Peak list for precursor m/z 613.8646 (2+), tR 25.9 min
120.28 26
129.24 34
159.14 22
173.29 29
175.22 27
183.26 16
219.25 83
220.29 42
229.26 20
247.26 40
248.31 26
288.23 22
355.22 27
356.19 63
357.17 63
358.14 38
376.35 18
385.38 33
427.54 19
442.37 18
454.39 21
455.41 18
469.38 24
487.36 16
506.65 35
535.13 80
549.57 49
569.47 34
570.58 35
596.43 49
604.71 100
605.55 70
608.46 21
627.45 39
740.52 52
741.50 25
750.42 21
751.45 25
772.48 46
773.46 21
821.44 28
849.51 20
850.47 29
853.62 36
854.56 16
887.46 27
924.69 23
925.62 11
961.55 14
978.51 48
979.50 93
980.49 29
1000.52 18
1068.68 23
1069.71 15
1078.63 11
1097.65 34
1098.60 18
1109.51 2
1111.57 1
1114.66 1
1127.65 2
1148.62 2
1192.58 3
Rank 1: SAGSALLNKPLR, firm, 99%
Modified residues: none
Elemental formula: C53H95N17O16
Precursor error: +0.3 ppm
Backbone bonds with an ion: 10 of 11
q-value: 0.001
Stretches of unproven order: N8-K9
Marked peaks:
120.28 26 ?
129.24 34 ?
159.14 22 b2
173.29 29 ?
175.22 27 y1
183.26 16 ?
219.25 83 ?
220.29 42 ?
229.26 20 ?
247.26 40 ?
248.31 26 ?
288.23 22 y2
355.22 27 ?
356.19 63 b5-H2O
357.17 63 ?
358.14 38 ?
376.35 18 ?
385.38 33 y3
427.54 19 y7++
442.37 18 ?
454.39 21 ?
455.41 18 ?
469.38 24 b6-H2O
487.36 16 b6
506.65 35 y9++
535.13 80 y10++
549.57 49 ?
569.47 34 ?
570.58 35 y11++
596.43 49 ?
604.71 100 precursor-H2O++
605.55 70 ?
608.46 21 ?
627.45 39 y5
740.52 52 y6
741.50 25 y6 isotope
750.42 21 ?
751.45 25 ?
772.48 46 ?
773.46 21 ?
821.44 28 ?
849.51 20 ?
850.47 29 ?
853.62 36 y7
854.56 16 y7 isotope
887.46 27 ?
924.69 23 y8
925.62 11 y8 isotope
961.55 14 ?
978.51 48 ?
979.50 93 ?
980.49 29 ?
1000.52 18 ?
1068.68 23 y10
1069.71 15 y10 isotope
1078.63 11 ?
1097.65 34 ?
1098.60 18 ?
1109.51 2 ?
1111.57 1 ?
1114.66 1 ?
1127.65 2 ?
1148.62 2 ?
1192.58 3 ?

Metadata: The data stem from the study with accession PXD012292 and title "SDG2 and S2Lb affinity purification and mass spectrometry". Derived from Arabidopsis thaliana. Sample conditions: material: seedlings; time: 10 days old. Enzyme: trypsin. The experiment used Orbitrap Fusion as its mass spectrometer. Fragments were measured at unit resolution, so match them within 0.5 m/z.